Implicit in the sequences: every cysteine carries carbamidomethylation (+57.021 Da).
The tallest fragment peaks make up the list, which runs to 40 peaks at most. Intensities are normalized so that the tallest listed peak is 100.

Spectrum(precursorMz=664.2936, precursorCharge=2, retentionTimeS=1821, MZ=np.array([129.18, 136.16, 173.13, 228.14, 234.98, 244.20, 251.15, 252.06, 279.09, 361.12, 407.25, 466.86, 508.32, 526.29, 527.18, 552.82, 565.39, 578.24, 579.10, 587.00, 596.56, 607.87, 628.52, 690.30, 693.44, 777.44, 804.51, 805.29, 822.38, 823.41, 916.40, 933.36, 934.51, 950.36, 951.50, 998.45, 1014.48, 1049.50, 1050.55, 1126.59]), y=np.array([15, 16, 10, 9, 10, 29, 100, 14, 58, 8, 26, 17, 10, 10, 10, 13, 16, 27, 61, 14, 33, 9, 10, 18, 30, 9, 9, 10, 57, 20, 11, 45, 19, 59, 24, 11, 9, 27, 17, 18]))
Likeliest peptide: DYVQEDGNYPK
Confidence: 99%
Mods: none
Monoisotopic mass: 1326.5728 Da
Share of listed intensity explained: 59%
Bond coverage: 7 of 10
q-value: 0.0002
Assigned peaks: 129.18 -> y1-18, 136.16 -> imm(Y), 244.20 -> y2, 251.15 -> a2, 279.09 -> b2, 361.12 -> b3-17, 407.25 -> y3, 466.86 -> y8-18^2, 578.24 -> y5, 693.44 -> y6, 805.29 -> y7-17, 822.38 -> y7, 823.41 -> y7 isotope, 950.36 -> y8, 951.50 -> y8 isotope, 1049.50 -> y9, 1050.55 -> y9 isotope

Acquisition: The sample was taken from Arabidopsis thaliana. Conditions of this sample: treatment: CLE45 peptide; material: roots; dose: 20 nM; time: 3 h treatment; extract: anti-GFP immunoprecipitate, gel lane 15-250 kDa. Enzyme: trypsin. The experiment used Orbitrap Fusion as its mass spectrometer. Fragment m/z values are accurate only to about 0.5.